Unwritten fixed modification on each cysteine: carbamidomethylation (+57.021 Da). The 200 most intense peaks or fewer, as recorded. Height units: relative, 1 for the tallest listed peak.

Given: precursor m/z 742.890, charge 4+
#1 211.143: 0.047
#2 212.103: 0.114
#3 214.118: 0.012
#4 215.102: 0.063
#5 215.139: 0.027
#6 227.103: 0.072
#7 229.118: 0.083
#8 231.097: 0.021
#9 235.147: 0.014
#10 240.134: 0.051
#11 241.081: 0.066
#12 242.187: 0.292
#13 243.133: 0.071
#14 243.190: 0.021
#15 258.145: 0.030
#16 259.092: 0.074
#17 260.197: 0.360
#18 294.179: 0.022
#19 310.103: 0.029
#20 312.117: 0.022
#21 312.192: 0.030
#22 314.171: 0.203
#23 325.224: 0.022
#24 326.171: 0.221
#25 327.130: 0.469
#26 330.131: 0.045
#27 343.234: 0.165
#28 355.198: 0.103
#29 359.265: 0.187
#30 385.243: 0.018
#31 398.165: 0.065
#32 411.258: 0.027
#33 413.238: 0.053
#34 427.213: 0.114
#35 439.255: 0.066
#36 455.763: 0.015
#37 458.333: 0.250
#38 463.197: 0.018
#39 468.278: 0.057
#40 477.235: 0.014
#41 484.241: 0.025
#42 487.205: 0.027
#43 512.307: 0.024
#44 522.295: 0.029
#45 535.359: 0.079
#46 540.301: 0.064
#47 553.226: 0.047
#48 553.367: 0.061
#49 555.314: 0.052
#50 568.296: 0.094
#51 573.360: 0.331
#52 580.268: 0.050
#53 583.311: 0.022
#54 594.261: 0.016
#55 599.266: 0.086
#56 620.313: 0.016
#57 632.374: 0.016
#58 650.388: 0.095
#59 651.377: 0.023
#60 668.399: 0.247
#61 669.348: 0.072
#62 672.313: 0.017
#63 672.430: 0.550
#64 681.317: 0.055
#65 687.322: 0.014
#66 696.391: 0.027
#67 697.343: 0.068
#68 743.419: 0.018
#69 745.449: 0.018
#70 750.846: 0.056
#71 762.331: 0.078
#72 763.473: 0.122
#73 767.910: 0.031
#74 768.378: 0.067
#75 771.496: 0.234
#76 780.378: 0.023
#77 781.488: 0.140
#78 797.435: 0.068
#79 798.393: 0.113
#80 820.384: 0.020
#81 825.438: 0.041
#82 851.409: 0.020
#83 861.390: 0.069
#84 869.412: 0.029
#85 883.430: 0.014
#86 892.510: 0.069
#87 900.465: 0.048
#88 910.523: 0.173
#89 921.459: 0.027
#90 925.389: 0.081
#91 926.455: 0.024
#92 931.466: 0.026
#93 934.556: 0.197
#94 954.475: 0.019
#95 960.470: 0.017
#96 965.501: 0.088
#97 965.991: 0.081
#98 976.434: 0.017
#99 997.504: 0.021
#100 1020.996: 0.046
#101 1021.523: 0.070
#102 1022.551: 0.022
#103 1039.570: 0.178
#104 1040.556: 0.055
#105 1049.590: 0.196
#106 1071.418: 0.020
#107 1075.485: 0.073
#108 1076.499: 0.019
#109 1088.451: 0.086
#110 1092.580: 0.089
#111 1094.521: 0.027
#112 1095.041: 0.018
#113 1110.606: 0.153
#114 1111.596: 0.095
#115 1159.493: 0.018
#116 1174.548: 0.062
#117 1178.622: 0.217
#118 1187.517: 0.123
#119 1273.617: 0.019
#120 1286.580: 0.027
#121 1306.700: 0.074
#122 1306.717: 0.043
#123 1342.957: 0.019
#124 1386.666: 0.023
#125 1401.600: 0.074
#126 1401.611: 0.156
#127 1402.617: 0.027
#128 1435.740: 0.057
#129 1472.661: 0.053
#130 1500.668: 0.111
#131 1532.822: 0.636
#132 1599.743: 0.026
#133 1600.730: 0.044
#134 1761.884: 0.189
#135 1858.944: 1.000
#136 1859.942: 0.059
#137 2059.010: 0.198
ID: LKTPIDLEEAPNDPEKEDYVVDVVLK, 99%
PTMs: none; Explained intensity: 76%; Bonds covered: 20 of 25; Protein match: Pyruvate decarboxylase (BJF96_g10023, A0A2J8D0J1); Residues: 189-214; Organism: Verticillium dahliae; Precursor neutral mass: 2967.531 Da
Identified fragments: y2 +LK at 260.20, y3 +V at 359.27, y4 +V at 458.33, y5 +D at 573.36, y6 +V at 672.43, y7 +V at 771.50, y8 +Y at 934.56, y9 +D at 1049.59, y10 +E at 1178.62, y11 +K at 1306.72, y13 +PE at 1532.82, y15 +ND at 1761.88, y16 +P at 1858.94, y16+++ at 620.31, y17++ +A at 965.50, y18 +E at 2059.01, y19++ +E at 1094.52, b2 +LK at 242.19, b3 +T at 343.23, b5 +PI at 553.37, b6 +D at 668.40, b7 +L at 781.49, b8 +E at 910.52, b8++ at 455.76, b9 +E at 1039.57, b10 +A at 1110.61, b17++ at 960.47, y16-NH3++ at 921.46, y18-H2O++ at 1021.00, b3-H2O at 325.22, b5-H2O at 535.36, b6-H2O at 650.39, b6-NH3 at 651.38, b7-H2O at 763.47, b8-H2O at 892.51, b9-NH3 at 1022.55, b10-H2O at 1092.58, int. PI at 211.14, int. PN at 212.10, int. VD at 215.10, int. LE-CO at 215.14, int. PE at 227.10, int. ID at 229.12, int. EE-CO at 231.10, int. EK-H2O at 240.13, int. EE-H2O at 241.08, int. LE at 243.13, int. EK at 258.15, int. EE at 259.09, int. TPI-H2O at 294.18, int. EEA-H2O at 312.12, int. TPI at 312.19, int. VVD at 314.17, int. PID at 326.17, int. PND at 327.13, int. EEA at 330.13, int. PEK at 355.20, int. APND at 398.17, int. VVDV at 413.24, int. PIDL at 439.26, int. DYVV at 477.24, int. PEKE at 484.24, int. DLEE at 487.21, int. PNDPE at 553.23, int. PIDLE at 568.30, int. PEKED at 599.27, int. PNDPEK at 681.32, int. PIDLEE at 697.34, int. PEKEDY at 762.33, b2 13C at 243.19, y16 13C at 1859.94

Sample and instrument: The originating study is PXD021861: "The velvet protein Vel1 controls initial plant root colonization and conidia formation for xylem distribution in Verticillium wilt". The sample material stems from Verticillium dahliae JR2. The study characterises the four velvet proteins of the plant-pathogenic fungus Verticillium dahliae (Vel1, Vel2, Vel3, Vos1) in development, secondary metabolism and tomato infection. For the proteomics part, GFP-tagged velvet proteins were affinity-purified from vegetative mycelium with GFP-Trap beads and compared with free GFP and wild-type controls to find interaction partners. Sample conditions: strain: JR2; material: mycelium; medium: potato dextrose medium; time: 72 h growth; extract: GFP-Trap affinity pull-down. Cleaved with trypsin. Data acquired on Q Exactive HF. The software merged each recognised isotope cluster into one peak at charge 1.